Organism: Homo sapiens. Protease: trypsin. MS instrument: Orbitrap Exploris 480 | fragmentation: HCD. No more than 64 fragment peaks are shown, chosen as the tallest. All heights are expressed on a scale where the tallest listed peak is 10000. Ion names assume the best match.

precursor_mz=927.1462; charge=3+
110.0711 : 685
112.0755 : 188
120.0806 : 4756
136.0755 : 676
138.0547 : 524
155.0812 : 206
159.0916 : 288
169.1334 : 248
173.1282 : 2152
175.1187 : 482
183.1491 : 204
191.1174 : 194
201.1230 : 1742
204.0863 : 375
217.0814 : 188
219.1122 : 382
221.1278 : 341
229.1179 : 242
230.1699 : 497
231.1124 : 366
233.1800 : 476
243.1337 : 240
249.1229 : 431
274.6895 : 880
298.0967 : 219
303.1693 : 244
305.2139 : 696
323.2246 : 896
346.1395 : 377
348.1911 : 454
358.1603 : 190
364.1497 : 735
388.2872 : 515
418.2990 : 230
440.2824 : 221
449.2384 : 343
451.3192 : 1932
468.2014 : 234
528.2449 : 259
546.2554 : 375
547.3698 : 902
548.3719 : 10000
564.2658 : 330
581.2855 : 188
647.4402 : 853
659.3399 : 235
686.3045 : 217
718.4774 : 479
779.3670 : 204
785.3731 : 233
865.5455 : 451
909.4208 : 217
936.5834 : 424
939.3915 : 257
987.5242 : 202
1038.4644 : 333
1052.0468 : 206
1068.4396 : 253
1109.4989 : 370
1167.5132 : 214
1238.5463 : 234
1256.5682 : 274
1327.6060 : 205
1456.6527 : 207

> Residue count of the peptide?
Length: 22 residues.

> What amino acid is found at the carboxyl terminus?
The residue is lysine (K).

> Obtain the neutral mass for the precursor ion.
2778.417 Da = 3 × (m/z − 1.00728).

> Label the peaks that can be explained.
{"451.3192": "y1", "548.3719": "y2", "274.6895": "y2²⁺", "647.4402": "y3", "718.4774": "y4", "865.5455": "y5", "936.5834": "y6", "987.5242": "y15²⁺", "1052.0468": "y16²⁺", "201.1230": "b2", "348.1911": "b3", "449.2384": "b4", "564.2658": "b5", "546.2554": "b5-H2O", "659.3399": "b6-H2O", "173.1282": "a2", "191.1174": "internal AF-CO", "217.0814": "internal TD", "219.1122": "internal AF", "221.1278": "internal FT-CO", "229.1179": "internal DL", "231.1124": "internal FT-H2O", "243.1337": "internal LE", "249.1229": "internal FT", "298.0967": "internal HC[Carbamidomethyl]", "346.1395": "internal FTD-H2O", "358.1603": "internal DLE", "364.1497": "internal FTD", "468.2014": "internal HC[Carbamidomethyl]VA", "110.0711": "imm H", "120.0806": "imm F", "305.2139": "cleaved tag"}

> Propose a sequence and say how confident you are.
SLFTDLEAENDVLHC[Carbamidomethyl]VAFAVPK[TMTpro], probability 99%

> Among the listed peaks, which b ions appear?
b2, b3, b4 and b5.